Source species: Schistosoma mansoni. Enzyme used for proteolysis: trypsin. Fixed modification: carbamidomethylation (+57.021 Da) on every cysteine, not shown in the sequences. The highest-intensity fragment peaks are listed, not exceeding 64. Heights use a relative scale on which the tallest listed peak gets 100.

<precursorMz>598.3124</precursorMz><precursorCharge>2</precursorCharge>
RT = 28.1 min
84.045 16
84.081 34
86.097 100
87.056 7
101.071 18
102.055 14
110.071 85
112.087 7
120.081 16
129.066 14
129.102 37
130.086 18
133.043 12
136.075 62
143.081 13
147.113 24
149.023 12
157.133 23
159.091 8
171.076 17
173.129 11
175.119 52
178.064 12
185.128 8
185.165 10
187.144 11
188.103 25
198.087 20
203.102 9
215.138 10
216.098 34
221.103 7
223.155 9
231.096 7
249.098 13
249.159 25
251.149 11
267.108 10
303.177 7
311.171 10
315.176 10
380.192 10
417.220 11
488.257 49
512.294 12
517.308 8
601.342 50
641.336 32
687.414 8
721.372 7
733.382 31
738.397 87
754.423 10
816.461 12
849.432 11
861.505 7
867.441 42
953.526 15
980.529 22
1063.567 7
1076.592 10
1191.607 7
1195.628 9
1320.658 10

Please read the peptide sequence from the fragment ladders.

Precursor m/z 598.3124, charge 2+, neutral mass 1194.610 Da.

Starting from water plus a proton (19.018), the y series reads from the C-terminus:
y1 175.119: +156.101 = R
y2 303.177: +128.058 = Q
y3 417.220: +114.043 = N
y4 488.257: +71.037 = A
y5 601.342: +113.085 = L/I
y6 738.397: +137.055 = H
y7 867.441: +129.044 = E
y8 980.529: +113.088 = L/I
MH+ exceeds the last y ion by 215.09, corresponding to a gap that could be N + T, or Q + S

What the steps support is <gap 215.09>LEHLANQR; they leave the rest open. Read L as L or I.

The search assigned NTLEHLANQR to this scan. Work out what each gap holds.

NT weighs 215.091, for the gap of 215.09.
Peptide mass: 1194.611 Da (calculated).

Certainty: 0.99
Identified fragments: 84.045 [imm. E-H2O], 86.097 [imm. L/I], 87.056 [a1], 101.071 [imm. Q], 102.055 [imm. E], 110.071 [imm. H], 112.087 [imm. R-NH3], 157.133 [int. LA-CO], 175.119 [y1], 185.128 [int. LA], 187.144 [int. TL-CO], 188.103 [a2], 198.087 [b2-H2O], 215.138 [int. TL], 216.098 [b2], 223.155 [int. HL-CO], 249.098 [int. EH-H2O], 251.149 [int. HL], 267.108 [int. EH], 303.177 [y2], 311.171 [b3-H2O], 380.192 [int. LEH], 417.220 [y3], 488.257 [y4], 601.342 [y5], 721.372 [y6-NH3], 738.397 [y6], 849.432 [y7-H2O], 867.441 [y7], 980.529 [y8], 1063.567 [y9-H2O]